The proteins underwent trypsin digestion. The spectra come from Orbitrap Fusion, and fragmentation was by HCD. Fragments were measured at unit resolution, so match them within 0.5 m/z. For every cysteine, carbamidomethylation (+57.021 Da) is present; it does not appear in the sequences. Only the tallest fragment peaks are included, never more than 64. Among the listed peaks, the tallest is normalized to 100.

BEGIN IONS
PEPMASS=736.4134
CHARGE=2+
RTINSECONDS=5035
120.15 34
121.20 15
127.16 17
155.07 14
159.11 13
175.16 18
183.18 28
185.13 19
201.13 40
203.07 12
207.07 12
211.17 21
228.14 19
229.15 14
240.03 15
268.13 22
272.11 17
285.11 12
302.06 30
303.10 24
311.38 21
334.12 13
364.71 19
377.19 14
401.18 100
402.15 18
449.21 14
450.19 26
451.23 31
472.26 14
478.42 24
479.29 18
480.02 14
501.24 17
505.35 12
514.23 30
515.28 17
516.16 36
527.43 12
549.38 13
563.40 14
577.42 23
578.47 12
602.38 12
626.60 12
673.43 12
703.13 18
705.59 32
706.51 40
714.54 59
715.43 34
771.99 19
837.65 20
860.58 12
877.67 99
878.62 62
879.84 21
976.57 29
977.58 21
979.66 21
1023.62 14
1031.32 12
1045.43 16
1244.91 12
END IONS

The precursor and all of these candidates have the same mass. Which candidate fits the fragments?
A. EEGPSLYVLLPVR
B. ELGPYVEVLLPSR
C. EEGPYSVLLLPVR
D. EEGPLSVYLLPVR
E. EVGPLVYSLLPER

Answer: E
How many b and y ions match? 2 for A, 2 for B, 3 for C, 2 for D and 7 for E.

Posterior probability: 99%
Annotation:
mz,ion
175.16,y1
201.13,a2
211.17,b2-H2O
268.13,b3-H2O
401.18,y3
402.15,y3 M+1
478.42,b5-H2O
514.23,y4
577.42,b6-H2O
714.54,y6
715.43,y6 M+1
877.67,y7
878.62,y7 M+1
976.57,y8
977.58,y8 M+1